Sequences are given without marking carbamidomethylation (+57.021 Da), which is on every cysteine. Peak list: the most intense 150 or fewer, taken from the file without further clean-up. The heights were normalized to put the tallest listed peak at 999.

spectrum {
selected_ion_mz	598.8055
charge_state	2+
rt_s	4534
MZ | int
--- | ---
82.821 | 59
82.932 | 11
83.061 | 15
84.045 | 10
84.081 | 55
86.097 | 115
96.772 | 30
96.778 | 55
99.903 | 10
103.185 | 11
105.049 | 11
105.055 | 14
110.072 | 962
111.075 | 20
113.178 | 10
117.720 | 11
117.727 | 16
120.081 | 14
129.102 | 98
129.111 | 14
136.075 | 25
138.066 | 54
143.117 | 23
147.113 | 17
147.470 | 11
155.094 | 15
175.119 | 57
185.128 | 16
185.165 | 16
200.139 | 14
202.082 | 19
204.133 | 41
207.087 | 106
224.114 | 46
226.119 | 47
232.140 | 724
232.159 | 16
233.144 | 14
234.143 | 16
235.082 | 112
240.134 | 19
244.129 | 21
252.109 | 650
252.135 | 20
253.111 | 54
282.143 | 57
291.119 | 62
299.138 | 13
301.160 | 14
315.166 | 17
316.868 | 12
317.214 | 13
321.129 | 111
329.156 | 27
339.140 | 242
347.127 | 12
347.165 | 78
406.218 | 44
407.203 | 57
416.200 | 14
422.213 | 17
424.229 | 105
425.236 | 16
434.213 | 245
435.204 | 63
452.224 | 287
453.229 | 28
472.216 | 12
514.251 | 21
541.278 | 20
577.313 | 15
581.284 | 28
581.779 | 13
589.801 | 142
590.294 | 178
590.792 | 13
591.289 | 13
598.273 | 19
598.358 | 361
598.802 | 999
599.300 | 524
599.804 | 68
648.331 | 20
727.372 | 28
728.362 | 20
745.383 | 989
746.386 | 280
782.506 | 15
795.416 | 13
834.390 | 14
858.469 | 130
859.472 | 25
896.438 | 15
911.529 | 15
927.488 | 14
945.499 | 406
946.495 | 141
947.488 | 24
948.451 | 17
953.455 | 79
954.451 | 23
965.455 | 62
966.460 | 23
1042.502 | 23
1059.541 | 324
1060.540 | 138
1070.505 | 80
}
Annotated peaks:
ion	m/z
p^2	598.802
y7	745.383
immonium H	110.072
y2	232.140
b2	252.109
p^2 iso1	599.300
y9	945.499
y10	1059.541
b4	452.224
y7 iso1	746.386
b4-H2O	434.213
b3	339.140
p-NH3^2	590.294
p-H2O^2	589.801
y9 iso1	946.495
y10 iso1	1060.540
y8	858.469
immonium L/I	86.097
b2-NH3	235.082
b3-H2O	321.129
a4	424.229
y3	347.165
p^2 iso2	599.804
y1	175.119
b2 iso1	253.111
a2	224.114
b4 iso1	453.229
y7-H2O	727.372
y3-H2O	329.156
y8 iso1	859.472
int(PTLSN(deam))	514.251
y7-NH3	728.362
immonium H iso1	111.075
y6	648.331
int(NS)	202.082
int(NSI)	315.166
a4 iso1	425.236
y2 iso1	233.144
y9-H2O	927.488
p-NH3^2 iso1	590.792
p-NH3^2 iso2	591.289
Match: HNSIPTLSN(deam)GR
Probability correct: 99%
PTMs: deamidation on N9
Molecular formula: C49H81N17O18
Share of listed intensity explained: 79%
Cleavages seen: 8 of 10
Observed mass: 1195.596 Da

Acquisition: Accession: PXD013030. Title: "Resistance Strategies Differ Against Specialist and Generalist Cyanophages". Sample conditions: organism: Synechococcus; treatment: cyanophage infection. Proteins were subjected to digestion with trypsin. MS/MS on Q Exactive, fragmentation by HCD.